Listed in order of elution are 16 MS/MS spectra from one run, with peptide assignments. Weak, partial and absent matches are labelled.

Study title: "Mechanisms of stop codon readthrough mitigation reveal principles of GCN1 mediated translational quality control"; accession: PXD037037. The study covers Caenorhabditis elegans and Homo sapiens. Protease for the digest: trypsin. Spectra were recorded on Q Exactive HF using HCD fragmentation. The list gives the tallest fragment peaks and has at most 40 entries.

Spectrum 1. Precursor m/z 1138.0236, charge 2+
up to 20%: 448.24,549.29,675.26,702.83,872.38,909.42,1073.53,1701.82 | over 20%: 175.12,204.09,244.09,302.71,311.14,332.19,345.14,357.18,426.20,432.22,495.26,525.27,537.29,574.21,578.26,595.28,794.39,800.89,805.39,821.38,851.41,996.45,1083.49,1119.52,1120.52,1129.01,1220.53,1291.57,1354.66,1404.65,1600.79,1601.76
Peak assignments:
y14	1600.79
y11	1291.57
y10	1220.53
y4	537.29
y9	1083.49
y14++	800.89
y12	1404.65
y6	794.39
int(NE)	244.09
p-H2O++	1129.01
y15++	851.41
y1	175.12
b5	574.21
y8	996.45
int(TNE)	345.14
b6	675.26
y7	909.42
y12++	702.83
y15	1701.82
Proposed peptide: DNTNETPVLAHSSDEQPHQR 0.99
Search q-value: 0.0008 | Specificity: one end was not made by the enzyme

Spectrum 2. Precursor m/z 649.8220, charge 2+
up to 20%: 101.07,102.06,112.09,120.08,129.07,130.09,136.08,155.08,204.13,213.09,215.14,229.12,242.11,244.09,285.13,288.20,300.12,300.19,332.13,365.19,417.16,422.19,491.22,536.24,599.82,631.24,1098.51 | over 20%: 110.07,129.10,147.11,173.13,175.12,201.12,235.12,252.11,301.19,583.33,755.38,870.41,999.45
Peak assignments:
b2	201.12
a2	173.13
imm H	110.07
y7	870.41
y1-H2O	129.10
y1	147.11
y8	999.45
y6	755.38
int(NH)	252.11
int(VE)	229.12
y1-NH3	130.09
imm E	102.06
b3	300.19
y9	1098.51
y8-H2O++	491.22
int(EN)	244.09
Proposed peptide: LSVEDENHR[Deamidated]AK 0.60; or LSVEDEN[Deamidated]HRAK 0.30
Localization is not certain.

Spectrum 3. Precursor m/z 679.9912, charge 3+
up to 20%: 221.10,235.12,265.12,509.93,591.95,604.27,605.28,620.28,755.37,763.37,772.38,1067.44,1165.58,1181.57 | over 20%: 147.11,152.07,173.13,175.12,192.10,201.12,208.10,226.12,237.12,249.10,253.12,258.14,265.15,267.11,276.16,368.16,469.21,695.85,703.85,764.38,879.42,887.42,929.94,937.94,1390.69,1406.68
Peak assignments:
y11++	695.85
y1	147.11
y2-H2O	258.14
a2	237.12
y11	1390.69
y2	276.16
y14++	887.42
y15++	937.94
y12-H2O++	763.37
b2	265.12
y9	1165.58
y14+++	591.95
y12++	772.38
Proposed peptide: YTTEH[Oxidation]PQAEQIRYEEK 0.20; or YTTEHP[Oxidation]QAEQIRYEEK 0.15
Localization is not certain.

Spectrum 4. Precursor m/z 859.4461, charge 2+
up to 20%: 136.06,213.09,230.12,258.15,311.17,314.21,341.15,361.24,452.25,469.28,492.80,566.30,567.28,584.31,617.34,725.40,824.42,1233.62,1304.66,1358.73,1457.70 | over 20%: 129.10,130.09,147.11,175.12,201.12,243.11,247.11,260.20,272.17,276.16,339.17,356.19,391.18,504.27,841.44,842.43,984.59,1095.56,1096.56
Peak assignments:
y9	984.59
y1	147.11
y1-H2O	129.10
y2	260.20
y1-NH3	130.09
b3-H2O	341.15
y9++	492.80
y13	1358.73
b2-H2O	213.09
b14	1457.70
Proposed peptide: ETQTSADPGRETALLK with an M+1 precursor 0.90
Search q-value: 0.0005

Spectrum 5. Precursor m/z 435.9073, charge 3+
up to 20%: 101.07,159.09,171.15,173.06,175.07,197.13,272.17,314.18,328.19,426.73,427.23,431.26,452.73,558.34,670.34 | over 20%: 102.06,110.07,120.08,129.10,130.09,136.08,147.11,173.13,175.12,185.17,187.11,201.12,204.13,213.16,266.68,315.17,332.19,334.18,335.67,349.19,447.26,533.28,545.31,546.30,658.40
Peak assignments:
imm F	120.08
y2-NH3	187.11
y1-H2O	129.10
b3	447.26
y1	147.11
imm E	102.06
y2	204.13
y3-NH3	315.17
b2	334.18
y1-NH3	130.09
y3	332.19
y3-H2O	314.18
imm Q	101.07
y4	431.26
Proposed peptide: FK[Carboxymethyl]LIAEDVQGK 0.75

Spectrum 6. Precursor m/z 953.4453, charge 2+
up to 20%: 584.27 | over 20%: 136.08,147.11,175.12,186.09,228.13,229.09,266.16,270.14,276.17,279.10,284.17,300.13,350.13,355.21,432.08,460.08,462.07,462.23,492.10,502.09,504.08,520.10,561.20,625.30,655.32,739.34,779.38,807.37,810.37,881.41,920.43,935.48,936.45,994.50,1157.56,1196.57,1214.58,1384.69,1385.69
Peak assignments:
b3-H2O	270.14
y1	147.11
Proposed peptide: ISSIFDEVSEAHDDAAAK with an M+1 precursor 0.55

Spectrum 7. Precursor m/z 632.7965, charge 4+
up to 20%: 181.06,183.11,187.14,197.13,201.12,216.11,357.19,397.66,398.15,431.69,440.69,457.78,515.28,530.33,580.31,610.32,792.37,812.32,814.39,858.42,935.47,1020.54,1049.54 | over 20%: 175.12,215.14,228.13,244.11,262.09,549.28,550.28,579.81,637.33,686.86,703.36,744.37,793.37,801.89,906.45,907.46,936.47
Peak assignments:
y13++	801.89
y12++	744.37
y13-NH3++	793.37
y1	175.12
y11++	686.86
y10++	637.33
y9++	579.81
y14++	858.42
y7++	457.78
int(SI)	201.12
b7	812.32
y8++	515.28
y4	530.33
b7-H2O++	397.66
int(SI-H2O)	183.11
b7-NH3++	398.15
Proposed peptide: HKDDDNSIDDVDEDRIDEILR with an M+1 precursor 0.99
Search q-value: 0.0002

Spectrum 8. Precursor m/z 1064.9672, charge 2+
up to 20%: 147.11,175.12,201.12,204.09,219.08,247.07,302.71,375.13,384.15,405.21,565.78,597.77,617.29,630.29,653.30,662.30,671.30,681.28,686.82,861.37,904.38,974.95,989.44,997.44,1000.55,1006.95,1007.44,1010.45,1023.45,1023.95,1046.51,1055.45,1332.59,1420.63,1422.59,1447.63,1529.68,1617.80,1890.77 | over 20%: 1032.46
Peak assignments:
p-CH4SO++	1032.46
y1	175.12
y10-CH4SO++	630.29
y16-CH4SO++	974.95
y5-CH4SO	617.29
y10++	662.30
b12	1447.63
p-H2O++	1055.45
y16++	1006.95
y9-CH4SO++	565.78
y3	405.21
y5	681.28
b11	1332.59
b3	375.13
b2	247.07
y11-H2O	1420.63
a2	219.08
y9++	597.77
b15-NH3++	904.38
y10-H2O++	653.30
Proposed peptide: DMQTTIDELREDM[Oxidation]ETER with an M+1 precursor 0.99
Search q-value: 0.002

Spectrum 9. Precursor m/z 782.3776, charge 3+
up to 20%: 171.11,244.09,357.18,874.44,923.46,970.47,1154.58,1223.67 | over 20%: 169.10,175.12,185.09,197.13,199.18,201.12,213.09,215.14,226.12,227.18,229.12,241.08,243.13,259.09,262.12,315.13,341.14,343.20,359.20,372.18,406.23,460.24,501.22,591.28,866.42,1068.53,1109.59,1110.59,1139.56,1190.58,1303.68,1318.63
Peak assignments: none
Proposed peptide: unassigned

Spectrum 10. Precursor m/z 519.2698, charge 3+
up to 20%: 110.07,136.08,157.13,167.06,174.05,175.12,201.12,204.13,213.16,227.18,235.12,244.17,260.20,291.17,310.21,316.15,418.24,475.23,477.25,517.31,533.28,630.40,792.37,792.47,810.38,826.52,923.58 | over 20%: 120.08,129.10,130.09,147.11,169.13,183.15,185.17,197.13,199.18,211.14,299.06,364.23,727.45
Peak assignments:
a2	185.17
y1	147.11
y1-H2O	129.10
y1-NH3	130.09
b2	213.16
imm H	110.07
y7	792.47
y2	260.20
int(PHQGI)	533.28
Proposed peptide: VIADM[Oxidation]W[Dioxidation]PHQGILK 0.40

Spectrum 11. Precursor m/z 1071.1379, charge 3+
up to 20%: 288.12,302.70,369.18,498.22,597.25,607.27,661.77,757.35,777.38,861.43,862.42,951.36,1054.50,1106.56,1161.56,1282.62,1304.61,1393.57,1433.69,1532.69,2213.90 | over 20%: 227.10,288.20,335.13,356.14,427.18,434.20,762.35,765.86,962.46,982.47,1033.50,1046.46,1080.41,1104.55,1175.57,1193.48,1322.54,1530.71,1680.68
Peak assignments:
y14	1530.71
y10	1104.55
int(PE)	227.10
b10	1080.41
int(EAPE)	427.18
b16	1680.68
int(PEE)	356.14
y8	962.46
y14++	765.86
y6	762.35
y11	1175.57
y9	1033.50
b12	1322.54
b11	1193.48
b12++	661.77
y12	1304.61
b5	607.27
b13	1393.57
y7	861.43
int(PEEAA)	498.22
int(EAS)	288.12
b11++	597.25
b9	951.36
y14-NH3++	757.35
y13	1433.69
Proposed peptide: KYAEDGGDDELEASEAPEEAAATVEEEEVK with an M+1 precursor 0.99
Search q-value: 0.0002

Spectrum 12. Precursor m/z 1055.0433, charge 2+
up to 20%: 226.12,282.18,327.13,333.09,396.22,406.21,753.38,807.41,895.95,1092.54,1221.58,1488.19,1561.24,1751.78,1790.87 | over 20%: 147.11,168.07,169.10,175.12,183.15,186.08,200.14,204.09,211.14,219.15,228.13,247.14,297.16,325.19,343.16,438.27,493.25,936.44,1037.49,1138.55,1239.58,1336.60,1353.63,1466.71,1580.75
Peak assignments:
int(PIN)	325.19
y12	1353.63
int(PI-CO)	183.15
int(IN-CO)	200.14
b2	247.14
int(IN)	228.13
y4	493.25
a2	219.15
int(PI)	211.14
y9	1037.49
y14	1580.75
y13	1466.71
y1	147.11
y10	1138.55
int(PINI)	438.27
int(AP)	169.10
y8	936.44
y11	1239.58
y12-NH3	1336.60
y7	807.41
y16	1790.87
y16++	895.95
int(APIN)	396.22
int(API)	282.18
y11-H2O	1221.58
y3	406.21
Proposed peptide: FVAPININTTTENTVSC[Carbamidomethyl]VK with an M+1 precursor 0.99
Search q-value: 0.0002

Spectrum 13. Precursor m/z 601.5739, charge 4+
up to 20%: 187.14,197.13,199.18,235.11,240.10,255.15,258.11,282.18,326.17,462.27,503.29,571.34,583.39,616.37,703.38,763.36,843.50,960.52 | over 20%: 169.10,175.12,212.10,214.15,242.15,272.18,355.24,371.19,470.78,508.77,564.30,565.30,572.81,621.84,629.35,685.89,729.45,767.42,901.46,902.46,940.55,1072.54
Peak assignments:
y10++	629.35
y12++	767.42
b2	242.15
y11++	685.89
y9++	572.81
y8++	508.77
y17-NH3++	1072.54
y9-NH3++	564.30
a2	214.15
b3	355.24
int(QLE)	371.19
y5	703.38
int(EQ)	258.11
y4-NH3	571.34
int(EQ-H2O)	240.10
Proposed peptide: IQLEQEQYLLQLAEDERRK with an M+1 precursor 0.90
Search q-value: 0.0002

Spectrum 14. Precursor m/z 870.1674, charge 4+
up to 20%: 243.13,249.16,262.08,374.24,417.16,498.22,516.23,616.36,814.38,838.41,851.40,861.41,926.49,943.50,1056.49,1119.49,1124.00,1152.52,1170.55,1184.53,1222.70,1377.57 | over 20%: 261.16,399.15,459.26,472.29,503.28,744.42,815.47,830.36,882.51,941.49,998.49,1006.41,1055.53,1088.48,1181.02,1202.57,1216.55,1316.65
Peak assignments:
y7	815.47
y2	261.16
b21++	1181.02
y4	503.28
b22++	1216.55
b18++	1088.48
y6	744.42
b8	1006.41
y3	374.24
y5	616.36
b19++	1124.00
b20++	1152.52
b11	1377.57
b9	1119.49
y22-NH3++	1170.55
b10-CH4SO	1184.53
y8-NH3	926.49
Proposed peptide: ARNEMQM[Oxidation]ELEELGDRLDEAGGATQAQIELNK with an M+2 precursor 0.45; or ARNEM[Oxidation]QMELEELGDRLDEAGGATQAQIELNK with an M+2 precursor 0.40
Localization is not certain.

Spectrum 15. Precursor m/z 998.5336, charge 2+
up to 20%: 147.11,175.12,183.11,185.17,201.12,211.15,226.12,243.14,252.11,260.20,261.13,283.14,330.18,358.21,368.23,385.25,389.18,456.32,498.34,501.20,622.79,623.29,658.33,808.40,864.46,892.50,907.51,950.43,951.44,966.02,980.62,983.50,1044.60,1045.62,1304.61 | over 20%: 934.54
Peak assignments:
y1	147.11
y2	260.20
b3-H2O	330.18
y9 13C	1045.62
b2	201.12
b8 13C	951.44
b8	950.43
y9	1044.60
b2-H2O	183.11
b11-NH3++	623.29
b11-H2O++	622.79
Proposed peptide: VTFYTSHNPQSVLM[Oxidation]ILK with an M+2 precursor 0.70; or VTFYTSHNP[Oxidation]QSVLMILK with an M+2 precursor 0.05
Localization is not certain.

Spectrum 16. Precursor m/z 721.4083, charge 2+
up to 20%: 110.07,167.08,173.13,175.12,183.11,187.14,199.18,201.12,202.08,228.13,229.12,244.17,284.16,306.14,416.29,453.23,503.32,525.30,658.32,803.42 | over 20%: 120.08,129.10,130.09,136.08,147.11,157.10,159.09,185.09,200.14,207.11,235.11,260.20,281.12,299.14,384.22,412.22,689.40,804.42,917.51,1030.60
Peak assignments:
b3	299.14
a4	384.22
y8	917.51
b4	412.22
y9	1030.60
y7	804.42
b3-H2O	281.12
y1	147.11
b2	185.09
a2	157.10
y6	689.40
y1-H2O	129.10
y2	260.20
int(NI-CO)	200.14
y1-NH3	130.09
imm W	159.09
int(LD-CO)	201.12
int(NI)	228.13
y5	503.32
y4	416.29
int(LD)	229.12
b5	525.30
b2-H2O	167.08
int(SN)	202.08
Proposed peptide: PSNILLDWSGVIK 0.99
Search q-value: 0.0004